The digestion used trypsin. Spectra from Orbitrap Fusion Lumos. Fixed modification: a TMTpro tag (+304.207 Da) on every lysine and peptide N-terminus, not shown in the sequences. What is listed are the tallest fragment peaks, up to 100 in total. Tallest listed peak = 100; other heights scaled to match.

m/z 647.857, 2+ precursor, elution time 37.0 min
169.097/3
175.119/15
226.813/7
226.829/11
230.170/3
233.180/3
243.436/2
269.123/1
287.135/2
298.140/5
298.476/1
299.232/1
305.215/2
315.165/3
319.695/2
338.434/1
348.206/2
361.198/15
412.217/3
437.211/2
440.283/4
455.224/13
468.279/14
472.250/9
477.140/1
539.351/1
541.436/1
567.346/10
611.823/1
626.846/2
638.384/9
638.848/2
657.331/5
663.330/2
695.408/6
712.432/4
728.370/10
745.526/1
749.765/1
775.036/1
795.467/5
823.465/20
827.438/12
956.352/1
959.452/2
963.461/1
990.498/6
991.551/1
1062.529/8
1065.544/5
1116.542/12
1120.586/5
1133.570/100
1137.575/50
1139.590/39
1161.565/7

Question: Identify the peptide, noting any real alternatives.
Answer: YVAGQPAER
Confidence: high, 99%

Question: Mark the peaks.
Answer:
175.119: y1
287.135: y2-NH3
298.140: int(PAE)
305.215: intact tag
440.283: a1
455.224: y4-NH3
468.279: b1
472.250: y4
539.351: a2
567.346: b2
638.384: b3
638.848: p-H2O++
657.331: y6
695.408: b4
728.370: y7
795.467: a5
823.465: b5
827.438: y8
991.551: b7
1120.586: b8